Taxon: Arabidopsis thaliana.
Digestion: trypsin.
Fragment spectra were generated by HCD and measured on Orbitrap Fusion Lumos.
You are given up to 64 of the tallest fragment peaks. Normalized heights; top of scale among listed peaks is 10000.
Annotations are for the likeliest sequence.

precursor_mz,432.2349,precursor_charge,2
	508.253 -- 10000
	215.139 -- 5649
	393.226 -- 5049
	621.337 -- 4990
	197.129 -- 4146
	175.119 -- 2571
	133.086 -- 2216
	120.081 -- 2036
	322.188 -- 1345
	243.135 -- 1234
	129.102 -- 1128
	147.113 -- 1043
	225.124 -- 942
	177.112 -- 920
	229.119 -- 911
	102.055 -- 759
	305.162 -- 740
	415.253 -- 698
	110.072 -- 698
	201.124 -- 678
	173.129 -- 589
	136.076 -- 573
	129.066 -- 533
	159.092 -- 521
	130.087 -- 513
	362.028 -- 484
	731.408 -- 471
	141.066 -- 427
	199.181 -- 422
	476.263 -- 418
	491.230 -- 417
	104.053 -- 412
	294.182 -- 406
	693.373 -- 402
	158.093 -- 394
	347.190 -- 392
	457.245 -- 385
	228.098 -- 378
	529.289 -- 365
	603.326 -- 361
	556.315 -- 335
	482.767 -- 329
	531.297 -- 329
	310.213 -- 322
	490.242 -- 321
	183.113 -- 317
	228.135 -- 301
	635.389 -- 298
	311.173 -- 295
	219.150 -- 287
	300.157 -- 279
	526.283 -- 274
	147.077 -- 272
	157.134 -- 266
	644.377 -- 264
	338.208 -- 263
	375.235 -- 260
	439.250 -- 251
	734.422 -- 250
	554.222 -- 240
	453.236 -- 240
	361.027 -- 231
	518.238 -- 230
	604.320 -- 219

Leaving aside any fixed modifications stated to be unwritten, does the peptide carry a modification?
No, nothing to report.

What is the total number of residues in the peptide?
7 residues.

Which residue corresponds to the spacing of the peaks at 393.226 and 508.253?
Taking the difference yields 115.027, in agreement with aspartate (D), residue mass 115.027.

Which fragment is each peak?
- y(1) +R, 175.12
- y(2) +F, 322.19
- y(3) +A, 393.23
- y(4) +D, 508.25
- y(5) +I, 621.34
- y(5)++, 311.17
- y(6) +L, 734.42
- b(2) +EL, 243.14
- y(1)-NH3, 158.09
- y(2)-NH3, 305.16
- y(4)-H2O, 490.24
- y(4)-NH3, 491.23
- y(5)-H2O, 603.33
- b(2)-H2O, 225.12
- b(3)-H2O, 338.21
- b(4)-H2O, 453.24
- a(1), 102.06
- a(2), 215.14
- ID-CO internal, 201.12
- ID internal, 229.12
- IDA internal, 300.16
- Imm-F, 120.08

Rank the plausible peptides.
ELIDAFR
P(correct): 0.99

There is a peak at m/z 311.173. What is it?
The ion y(5)++ accounts for m/z 311.173: the last 5 residues (IDAFR), charge 2+.

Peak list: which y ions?
y1, y2, y3, y4, y5 and y6.